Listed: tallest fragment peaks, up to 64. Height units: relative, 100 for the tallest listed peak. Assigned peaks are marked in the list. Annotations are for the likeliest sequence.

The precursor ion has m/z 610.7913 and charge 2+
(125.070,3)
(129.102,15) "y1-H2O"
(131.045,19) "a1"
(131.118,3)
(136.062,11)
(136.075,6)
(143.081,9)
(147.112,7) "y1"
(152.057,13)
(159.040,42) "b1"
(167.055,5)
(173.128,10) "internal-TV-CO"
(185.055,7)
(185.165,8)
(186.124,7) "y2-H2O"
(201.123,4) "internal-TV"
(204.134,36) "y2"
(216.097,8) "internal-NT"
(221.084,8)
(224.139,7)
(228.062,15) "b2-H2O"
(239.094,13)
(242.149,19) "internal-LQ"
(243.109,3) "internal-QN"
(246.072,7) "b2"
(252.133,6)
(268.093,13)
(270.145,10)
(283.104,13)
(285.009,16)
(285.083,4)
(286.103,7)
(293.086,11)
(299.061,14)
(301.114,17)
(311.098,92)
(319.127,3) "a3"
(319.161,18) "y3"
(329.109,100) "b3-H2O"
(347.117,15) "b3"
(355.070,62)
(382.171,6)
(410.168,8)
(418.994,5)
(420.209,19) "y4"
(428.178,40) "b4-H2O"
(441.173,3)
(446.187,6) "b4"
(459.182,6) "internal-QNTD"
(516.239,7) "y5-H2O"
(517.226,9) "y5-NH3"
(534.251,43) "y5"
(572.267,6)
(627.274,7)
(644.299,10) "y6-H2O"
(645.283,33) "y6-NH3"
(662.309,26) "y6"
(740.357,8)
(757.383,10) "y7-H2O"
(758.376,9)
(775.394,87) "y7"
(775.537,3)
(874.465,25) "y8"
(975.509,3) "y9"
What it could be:
#1 [Carbamyl]-DSTVLQNTDGK [90%]
Mods: carbamylation on the N-terminus
Elemental formula: C48H81N15O22
Monoisotopic mass: 1219.5681 Da
Matched intensity: 61%
Taxon: Mus musculus
Order not fixed by the main ion series: none

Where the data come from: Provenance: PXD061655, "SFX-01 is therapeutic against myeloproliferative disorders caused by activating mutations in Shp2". The material is from Mus musculus. For digestion, trypsin was used. Analysis was carried out on Q Exactive.